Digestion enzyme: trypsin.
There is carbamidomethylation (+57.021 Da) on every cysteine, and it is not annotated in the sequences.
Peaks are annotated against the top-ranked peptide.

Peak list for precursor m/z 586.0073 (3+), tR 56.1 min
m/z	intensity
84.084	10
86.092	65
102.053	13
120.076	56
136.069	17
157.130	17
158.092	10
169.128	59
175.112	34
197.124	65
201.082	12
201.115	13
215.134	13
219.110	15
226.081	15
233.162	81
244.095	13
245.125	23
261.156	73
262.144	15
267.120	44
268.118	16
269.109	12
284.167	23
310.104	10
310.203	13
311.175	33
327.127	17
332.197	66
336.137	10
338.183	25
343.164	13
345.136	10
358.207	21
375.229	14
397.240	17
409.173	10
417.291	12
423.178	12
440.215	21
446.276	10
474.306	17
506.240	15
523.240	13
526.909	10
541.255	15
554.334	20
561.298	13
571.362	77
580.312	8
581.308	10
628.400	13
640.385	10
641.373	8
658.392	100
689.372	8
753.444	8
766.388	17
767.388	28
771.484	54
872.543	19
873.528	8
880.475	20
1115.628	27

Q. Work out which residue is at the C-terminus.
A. Arginine, written R.

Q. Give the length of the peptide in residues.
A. It contains 16 residues.

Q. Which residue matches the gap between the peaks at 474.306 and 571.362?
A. The gap comes to 97.056. The residue that fits is proline (P), residue mass 97.053.

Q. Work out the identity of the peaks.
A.
mz,ion
175.11,y1
262.14,y2
375.23,y3
474.31,y4
571.36,y5
658.39,y6
771.48,y7
872.54,y8
1115.63,y10
261.16,b2
332.20,b3
158.09,y1-NH3
245.13,y2-NH3
358.21,y3-NH3
554.33,y5-NH3
640.39,y6-H2O
641.37,y6-NH3
753.44,y7-H2O
233.16,a2
580.31,parent-NH3^3
219.11,int(FA)
226.08,int(NE-H2O)
244.10,int(NE)
284.17,int(SPV)
311.18,int(PVN)
327.13,int(NET-H2O)
343.16,int(VNE)
345.14,int(NET)
397.24,int(ISPV)
440.22,int(PVNE)
102.05,imm E

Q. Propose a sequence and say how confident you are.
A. IFALPVNETISPVISR
Confidence in the match: 0.99